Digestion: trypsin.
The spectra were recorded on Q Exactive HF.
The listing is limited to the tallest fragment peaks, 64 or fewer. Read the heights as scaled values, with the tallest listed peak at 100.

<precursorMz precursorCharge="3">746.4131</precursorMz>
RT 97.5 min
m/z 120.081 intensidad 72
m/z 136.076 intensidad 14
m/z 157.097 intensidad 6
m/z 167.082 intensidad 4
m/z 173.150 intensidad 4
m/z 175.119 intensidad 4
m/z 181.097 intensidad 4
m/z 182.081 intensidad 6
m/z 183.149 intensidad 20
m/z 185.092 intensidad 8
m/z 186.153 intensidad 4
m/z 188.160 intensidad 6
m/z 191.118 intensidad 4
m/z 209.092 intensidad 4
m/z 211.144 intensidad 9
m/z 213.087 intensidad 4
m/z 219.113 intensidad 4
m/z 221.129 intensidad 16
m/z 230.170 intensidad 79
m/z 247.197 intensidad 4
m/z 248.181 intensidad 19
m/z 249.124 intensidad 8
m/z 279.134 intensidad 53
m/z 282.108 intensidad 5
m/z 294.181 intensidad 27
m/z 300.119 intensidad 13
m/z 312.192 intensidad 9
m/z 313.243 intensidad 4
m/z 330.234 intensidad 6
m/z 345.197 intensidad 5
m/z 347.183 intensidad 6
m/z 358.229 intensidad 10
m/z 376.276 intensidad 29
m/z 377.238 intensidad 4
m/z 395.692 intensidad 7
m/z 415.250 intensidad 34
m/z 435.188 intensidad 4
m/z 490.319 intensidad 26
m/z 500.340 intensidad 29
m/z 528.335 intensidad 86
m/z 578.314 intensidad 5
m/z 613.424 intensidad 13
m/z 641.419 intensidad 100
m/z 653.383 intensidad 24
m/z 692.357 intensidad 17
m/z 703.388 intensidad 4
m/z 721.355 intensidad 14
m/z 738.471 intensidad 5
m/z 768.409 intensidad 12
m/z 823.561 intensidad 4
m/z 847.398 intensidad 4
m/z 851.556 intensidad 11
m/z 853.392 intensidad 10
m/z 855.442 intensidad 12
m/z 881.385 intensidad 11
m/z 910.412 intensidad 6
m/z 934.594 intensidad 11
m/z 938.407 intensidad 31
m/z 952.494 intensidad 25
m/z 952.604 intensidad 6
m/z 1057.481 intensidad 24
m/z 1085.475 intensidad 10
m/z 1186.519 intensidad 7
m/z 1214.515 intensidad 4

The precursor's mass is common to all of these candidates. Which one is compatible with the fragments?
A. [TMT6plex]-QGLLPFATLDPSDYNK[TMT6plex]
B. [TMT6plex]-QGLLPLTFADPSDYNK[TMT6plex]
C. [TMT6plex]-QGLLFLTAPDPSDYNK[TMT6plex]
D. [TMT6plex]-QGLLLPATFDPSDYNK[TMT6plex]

B, that is, [TMT6plex]-QGLLPLTFADPSDYNK[TMT6plex].

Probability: 99%
Interpreted peaks:
* 120.081 = imm. F
* 136.076 = imm. Y
* 157.097 = int PS-28
* 167.082 = int PS-18
* 183.149 = int LP-28
* 185.092 = int PS
* 191.118 = int FA-28
* 211.144 = int LP
* 213.087 = int DP
* 219.113 = int FA
* 221.129 = int TF-28
* 230.170 = whole tag
* 249.124 = int TF
* 282.108 = int DPS-18
* 294.181 = int PLT-18
* 300.119 = int DPS
* 312.192 = int PLT
* 330.234 = a1
* 358.229 = b1
* 376.276 = y1
* 415.250 = b2
* 435.188 = int TFAD
* 490.319 = y2
* 500.340 = a3
* 528.335 = b3
* 613.424 = a4
* 641.419 = b4
* 653.383 = y3
* 738.471 = b5
* 768.409 = y4
* 823.561 = a6
* 851.556 = b6
* 855.442 = y5
* 934.594 = b7-18
* 952.494 = y6
* 952.604 = b7